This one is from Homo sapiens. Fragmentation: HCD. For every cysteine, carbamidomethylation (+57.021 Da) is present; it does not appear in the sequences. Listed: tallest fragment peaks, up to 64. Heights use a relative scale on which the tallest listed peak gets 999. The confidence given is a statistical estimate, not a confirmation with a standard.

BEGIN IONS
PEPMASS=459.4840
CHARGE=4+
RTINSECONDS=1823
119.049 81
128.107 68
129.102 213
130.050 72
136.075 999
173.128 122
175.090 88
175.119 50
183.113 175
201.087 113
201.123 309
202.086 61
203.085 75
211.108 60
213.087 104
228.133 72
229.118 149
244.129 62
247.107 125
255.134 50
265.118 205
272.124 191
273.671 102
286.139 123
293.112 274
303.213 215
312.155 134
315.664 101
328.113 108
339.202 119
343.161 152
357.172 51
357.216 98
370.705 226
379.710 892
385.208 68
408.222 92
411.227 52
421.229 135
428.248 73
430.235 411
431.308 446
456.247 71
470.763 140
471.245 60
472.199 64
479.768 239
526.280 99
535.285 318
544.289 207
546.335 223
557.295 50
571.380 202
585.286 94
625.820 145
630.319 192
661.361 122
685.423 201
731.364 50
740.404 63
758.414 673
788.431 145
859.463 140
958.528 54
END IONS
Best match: LDGVAEYEVTPDDKRK
Probability correct: 0.99
Not ruled out: none
Mods: none
Elemental formula: C79H127N21O29
Mass error: -2.2 ppm
Intensity explained: 76%
Bond coverage: 13 of 15
Source protein: G protein-coupled receptor kinase 6 (GRK6, P43250)
Observed mass: 1833.907 Da
Peaks accounted for: 129.102 [y1-H2O]; 136.075 [immonium Y]; 201.087 [internal-AE]; 201.123 [a2]; 211.108 [b2-H2O]; 213.087 [internal-PD]; 228.133 [internal-GVA]; 229.118 [b2]; 244.129 [internal-DK]; 265.118 [internal-EY-CO]; 272.124 [internal-DGV]; 273.671 [y4++]; 286.139 [b3]; 293.112 [internal-EY]; 303.213 [y2]; 328.113 [internal-PDD]; 343.161 [internal-DGVA]; 370.705 [y6-H2O++]; 379.710 [y6++]; 385.208 [b4]; 421.229 [y7-H2O++]; 428.248 [a5]; 430.235 [y7++]; 431.308 [y3]; 456.247 [b5]; 470.763 [y8-H2O++]; 479.768 [y8++]; 535.285 [y9-H2O++]; 544.289 [y9++]; 546.335 [y4]; 557.295 [a6]; 585.286 [b6]; 625.820 [y10++]; 661.361 [y5]; 740.404 [y6-H2O]; 758.414 [y6]; 859.463 [y7]; 958.528 [y8]